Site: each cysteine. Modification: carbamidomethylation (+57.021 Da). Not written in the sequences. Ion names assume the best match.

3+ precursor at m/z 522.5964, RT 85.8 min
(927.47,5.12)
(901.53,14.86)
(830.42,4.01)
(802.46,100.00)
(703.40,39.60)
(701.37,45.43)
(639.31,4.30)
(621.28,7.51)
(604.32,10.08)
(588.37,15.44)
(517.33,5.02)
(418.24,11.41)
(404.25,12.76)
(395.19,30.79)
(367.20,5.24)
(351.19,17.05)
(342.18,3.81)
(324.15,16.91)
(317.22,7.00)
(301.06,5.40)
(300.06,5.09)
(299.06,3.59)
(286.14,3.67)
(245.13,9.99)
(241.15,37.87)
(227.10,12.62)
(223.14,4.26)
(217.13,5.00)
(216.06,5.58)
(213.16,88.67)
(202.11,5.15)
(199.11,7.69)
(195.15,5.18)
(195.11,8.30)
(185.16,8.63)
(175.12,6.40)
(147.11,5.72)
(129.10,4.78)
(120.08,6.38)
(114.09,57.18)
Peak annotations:
m/z 120.08: Imm-F
m/z 175.12: y1
m/z 217.13: a2
m/z 245.13: b2
m/z 342.18: b3
m/z 351.19: y6++
m/z 418.24: y4
m/z 604.32: y5
m/z 639.31: b6
m/z 701.37: y6
m/z 830.42: y7
m/z 927.47: y8
Proposed sequence: [Delta:H(2)C(2)]-FAPPEAPEPWSGVR, probability 85%
Modified residues: an acetaldehyde adduct on the N-terminus; Calculated monoisotopic mass: 1564.7674 Da; Error: -0.0 ppm; Bonds covered: 8 of 13; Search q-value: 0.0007; Order not fixed by the main ion series: F1-A2, P4-A6, S11-V13

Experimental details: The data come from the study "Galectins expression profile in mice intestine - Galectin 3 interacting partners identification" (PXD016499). The sample was obtained from Mus musculus. Recorded for this sample: strain: C57BL/6; material: jejunum enterocytes. Cleaved with trypsin. Fragmentation: HCD.